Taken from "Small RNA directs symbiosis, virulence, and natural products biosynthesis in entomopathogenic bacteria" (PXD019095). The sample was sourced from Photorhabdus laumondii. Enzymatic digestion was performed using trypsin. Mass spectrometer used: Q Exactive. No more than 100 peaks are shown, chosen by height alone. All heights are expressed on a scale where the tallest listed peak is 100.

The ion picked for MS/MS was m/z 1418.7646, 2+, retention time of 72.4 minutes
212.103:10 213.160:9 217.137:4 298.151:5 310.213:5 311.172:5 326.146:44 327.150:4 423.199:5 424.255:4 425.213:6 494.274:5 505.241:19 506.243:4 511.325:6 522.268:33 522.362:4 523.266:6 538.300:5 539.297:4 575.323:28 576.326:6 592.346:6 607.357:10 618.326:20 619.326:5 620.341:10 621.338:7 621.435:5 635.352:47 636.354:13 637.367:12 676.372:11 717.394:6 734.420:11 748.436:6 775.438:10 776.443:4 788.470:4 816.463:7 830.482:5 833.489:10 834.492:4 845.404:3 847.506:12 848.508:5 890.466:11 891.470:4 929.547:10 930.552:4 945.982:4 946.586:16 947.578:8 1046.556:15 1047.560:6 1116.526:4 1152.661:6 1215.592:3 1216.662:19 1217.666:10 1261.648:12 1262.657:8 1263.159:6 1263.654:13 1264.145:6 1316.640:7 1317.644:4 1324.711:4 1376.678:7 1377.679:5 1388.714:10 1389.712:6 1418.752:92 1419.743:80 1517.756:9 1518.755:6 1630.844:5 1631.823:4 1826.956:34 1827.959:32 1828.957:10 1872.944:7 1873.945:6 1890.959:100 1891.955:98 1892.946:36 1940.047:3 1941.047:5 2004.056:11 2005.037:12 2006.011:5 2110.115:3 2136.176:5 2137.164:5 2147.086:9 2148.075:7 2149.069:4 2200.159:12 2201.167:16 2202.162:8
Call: LVVPNNPVIPYIEGDGIGVDVTPAM[Oxidation]LK
How sure: 99%
Modifications: oxidation on M25
Formula: C129H210N30O39S
Explained intensity: 72%
Backbone bonds with an ion: 14 of 26
Protein match: Isocitrate dehydrogenase [NADP] (GPY51_01380, A0A6L9JME1)
Residues: 22-48
Species: Photorhabdus laumondii
Observed mass: 2835.515 Da
Fragment annotation:
- 212.103: internal PN
- 213.160: b2
- 310.213: internal PVI
- 311.172: internal VPN
- 326.146: internal PNN
- 327.150: internal PNN isotope
- 423.199: internal PNNP
- 424.255: internal NPVI
- 425.213: internal VPNN
- 511.325: y5-CH4SO
- 522.268: internal PNNPV
- 523.266: internal PNNPV isotope
- 575.323: y5
- 576.326: y5 isotope
- 620.341: b6-NH3
- 621.338: b6-NH3 isotope
- 635.352: internal PNNPVI
- 636.354: internal PNNPVI isotope
- 637.367: b6
- 676.372: y6
- 717.394: b7-NH3
- 734.420: b7
- 775.438: y7
- 776.443: y7 isotope
- 816.463: b8-NH3
- 833.489: b8
- 834.492: b8 isotope
- 890.466: y8
- 891.470: y8 isotope
- 929.547: b9-NH3
- 930.552: b9-NH3 isotope
- 945.982: y18++
- 1046.556: y10
- 1047.560: y10 isotope
- 1152.661: y12-CH4SO
- 1216.662: y12
- 1217.666: y12 isotope
- 1324.711: y14-CH4SO
- 1388.714: y14
- 1389.712: y14 isotope
- 1418.752: parent++
- 1517.756: y15
- 1518.755: y15 isotope
- 1630.844: y16
- 1631.823: y16 isotope
- 1826.956: y18-CH4SO
- 1827.959: y18-CH4SO isotope
- 1828.957: y18-CH4SO 2nd isotope
- 1872.944: y18-H2O
- 1873.945: y18-H2O isotope
- 1890.959: y18
- 1891.955: y18 isotope
- 1892.946: y18 2nd isotope
- 1940.047: y19-CH4SO
- 1941.047: y19-CH4SO isotope
- 2136.176: y21-CH4SO
- 2137.164: y21-CH4SO isotope
- 2200.159: y21
- 2201.167: y21 isotope
- 2202.162: y21 2nd isotope